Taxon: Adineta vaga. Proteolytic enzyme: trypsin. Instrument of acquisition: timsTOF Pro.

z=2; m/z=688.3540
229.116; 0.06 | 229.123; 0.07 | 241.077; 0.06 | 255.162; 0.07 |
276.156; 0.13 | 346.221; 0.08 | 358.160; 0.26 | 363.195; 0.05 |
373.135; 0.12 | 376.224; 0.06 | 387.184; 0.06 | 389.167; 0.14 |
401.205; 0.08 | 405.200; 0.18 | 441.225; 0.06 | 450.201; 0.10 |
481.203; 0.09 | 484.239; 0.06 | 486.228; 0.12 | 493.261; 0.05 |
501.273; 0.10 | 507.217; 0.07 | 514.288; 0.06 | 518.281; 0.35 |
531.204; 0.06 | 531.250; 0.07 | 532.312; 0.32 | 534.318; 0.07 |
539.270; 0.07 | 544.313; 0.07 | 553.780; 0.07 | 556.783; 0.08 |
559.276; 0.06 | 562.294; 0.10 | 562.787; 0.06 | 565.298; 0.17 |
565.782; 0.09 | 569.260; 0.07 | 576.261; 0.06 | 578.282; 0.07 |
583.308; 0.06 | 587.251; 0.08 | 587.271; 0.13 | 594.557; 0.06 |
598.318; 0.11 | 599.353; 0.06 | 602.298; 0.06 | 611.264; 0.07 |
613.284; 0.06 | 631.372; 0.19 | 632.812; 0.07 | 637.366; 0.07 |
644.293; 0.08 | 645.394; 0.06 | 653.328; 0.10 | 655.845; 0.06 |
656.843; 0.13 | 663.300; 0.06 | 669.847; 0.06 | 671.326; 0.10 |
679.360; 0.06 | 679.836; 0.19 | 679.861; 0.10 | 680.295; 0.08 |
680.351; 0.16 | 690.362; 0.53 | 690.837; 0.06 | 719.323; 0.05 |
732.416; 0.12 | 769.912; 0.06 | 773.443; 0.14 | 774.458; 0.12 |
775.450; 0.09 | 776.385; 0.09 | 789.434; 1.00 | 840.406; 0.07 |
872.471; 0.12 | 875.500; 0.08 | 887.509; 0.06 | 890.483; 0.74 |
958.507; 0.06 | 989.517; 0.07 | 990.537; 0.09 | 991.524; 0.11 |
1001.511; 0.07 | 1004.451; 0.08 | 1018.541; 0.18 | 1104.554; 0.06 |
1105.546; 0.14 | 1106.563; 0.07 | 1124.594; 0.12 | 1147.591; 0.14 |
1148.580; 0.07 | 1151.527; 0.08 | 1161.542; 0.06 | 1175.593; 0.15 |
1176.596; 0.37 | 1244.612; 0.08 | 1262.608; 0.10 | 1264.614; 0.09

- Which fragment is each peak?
  276.156 (y2 +EK), 405.200 (y3 +E), 518.281 (y4 +I), 631.372 (y5 +I), 732.416 (y6 +T), 789.434 (y7 +G), 890.483 (y8 +T), 1018.541 (y9 +Q), 1147.591 (y10 +E), 1262.608 (y11 +D), 229.116 (b2 +ID), 358.160 (b3 +E), 486.228 (b4 +Q), 587.271 (b5 +T), 644.293 (b6 +G), 387.184 (y3-H2O), 872.471 (y8-H2O), 1001.511 (y9-NH3), 565.298 (y10-H2O(2+)), 565.782 (y10-NH3(2+)), 1244.612 (y11-H2O), 569.260 (b5-H2O), 840.406 (b8-H2O), 559.276 (a5), 679.836 (prec-NH3(2+)), 373.135 (internal DEQ)

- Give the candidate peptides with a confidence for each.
  IDEQTGTIIEEK [0.99]

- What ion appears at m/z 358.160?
  m/z 358.160 is identified as b3, representing the first 3 residues (IDE), charge 1+.

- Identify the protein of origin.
  P-type Cu(+) transporter (OXD698_LOCUS23952, A0A819HNG4, Adineta steineri), residues 580 to 591 (shared; other genes: 6).